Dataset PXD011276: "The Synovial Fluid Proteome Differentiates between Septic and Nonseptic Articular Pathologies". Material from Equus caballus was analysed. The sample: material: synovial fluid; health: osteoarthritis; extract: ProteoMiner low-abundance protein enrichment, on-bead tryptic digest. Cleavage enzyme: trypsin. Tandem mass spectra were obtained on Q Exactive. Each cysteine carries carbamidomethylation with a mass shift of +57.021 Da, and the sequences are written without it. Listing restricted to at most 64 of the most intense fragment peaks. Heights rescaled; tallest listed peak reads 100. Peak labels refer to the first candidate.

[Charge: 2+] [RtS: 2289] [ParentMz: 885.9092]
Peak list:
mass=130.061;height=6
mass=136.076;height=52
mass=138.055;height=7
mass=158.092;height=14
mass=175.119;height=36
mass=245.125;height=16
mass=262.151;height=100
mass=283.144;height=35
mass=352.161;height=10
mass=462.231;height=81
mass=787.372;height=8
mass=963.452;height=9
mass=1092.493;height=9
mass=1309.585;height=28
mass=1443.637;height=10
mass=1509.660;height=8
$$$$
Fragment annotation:
136.076	imm Y
158.092	y1-NH3
175.119	y1
245.125	y2-NH3
262.151	y2
283.144	a2
462.231	y4
963.452	y8
1092.493	y9
1309.585	b10
1443.637	y12-NH3
1509.660	b12
Suggested sequence: YFPDRETWVDAESR
Posterior probability: 90%
Mods: none; Molecular formula: C79H111N21O26; Theoretical neutral mass: 1769.8009 Da; Precursor error: +1.7 ppm; Matched intensity: 93%; Cleavages seen: 5 of 13; Residues whose order the peaks leave open: Y1-R5, T7-D10, A11-E12